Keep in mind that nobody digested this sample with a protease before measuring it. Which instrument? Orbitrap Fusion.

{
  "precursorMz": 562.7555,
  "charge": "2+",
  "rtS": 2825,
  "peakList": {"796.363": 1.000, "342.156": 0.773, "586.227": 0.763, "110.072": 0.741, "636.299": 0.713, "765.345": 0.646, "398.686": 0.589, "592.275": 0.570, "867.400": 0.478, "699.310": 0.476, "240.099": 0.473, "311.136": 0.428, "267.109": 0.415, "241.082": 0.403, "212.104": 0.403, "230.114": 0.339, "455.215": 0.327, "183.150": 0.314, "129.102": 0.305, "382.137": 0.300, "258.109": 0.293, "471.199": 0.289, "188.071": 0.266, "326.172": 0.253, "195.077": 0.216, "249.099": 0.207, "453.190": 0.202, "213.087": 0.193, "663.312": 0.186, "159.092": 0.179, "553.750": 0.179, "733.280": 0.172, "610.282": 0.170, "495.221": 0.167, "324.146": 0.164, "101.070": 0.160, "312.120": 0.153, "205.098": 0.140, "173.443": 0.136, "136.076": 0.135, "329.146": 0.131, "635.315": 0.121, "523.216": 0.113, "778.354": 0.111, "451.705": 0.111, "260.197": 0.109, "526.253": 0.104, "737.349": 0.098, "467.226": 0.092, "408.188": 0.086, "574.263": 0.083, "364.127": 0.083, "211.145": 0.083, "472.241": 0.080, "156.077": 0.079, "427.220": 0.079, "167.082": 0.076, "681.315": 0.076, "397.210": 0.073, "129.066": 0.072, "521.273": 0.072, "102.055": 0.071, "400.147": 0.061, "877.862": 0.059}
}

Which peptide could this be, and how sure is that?
* QEAPIDEHW (prob. 99%)

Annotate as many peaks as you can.
| m/z | ion |
|---|---|
| 796.363 | y6 |
| 342.156 | y2 |
| 586.227 | y4 |
| 110.072 | imm. H |
| 636.299 | b6-H2O |
| 765.345 | b7-H2O |
| 398.686 | y6++ |
| 592.275 | int PIDEH |
| 867.400 | y7 |
| 699.310 | y5 |
| 240.099 | b2-H2O |
| 311.136 | b3-H2O |
| 267.109 | int EH |
| 241.082 | b2-NH3 |
| 230.114 | a2 |
| 455.215 | int PIDE |
| 183.150 | int PI-CO |
| 382.137 | int DEH |
| 258.109 | b2 |
| 471.199 | y3 |
| 326.172 | int PID |
| 249.099 | int EH-H2O |
| 453.190 | y3-H2O |
| 159.092 | imm. W |
| 553.750 | precursor-H2O++ |
| 495.221 | int IDEH |
| 324.146 | y2-H2O |
| 101.070 | a1 |
| 312.120 | b3-NH3 |
| 205.098 | y1 |
| 329.146 | b3 |
| 778.354 | y6-H2O |
| 451.705 | b8-H2O++ |
| 408.188 | b4-H2O |
| 364.127 | int DEH-H2O |
| 211.145 | int PI |
| 397.210 | int APID |
| 521.273 | b5-H2O |
| 102.055 | imm. E |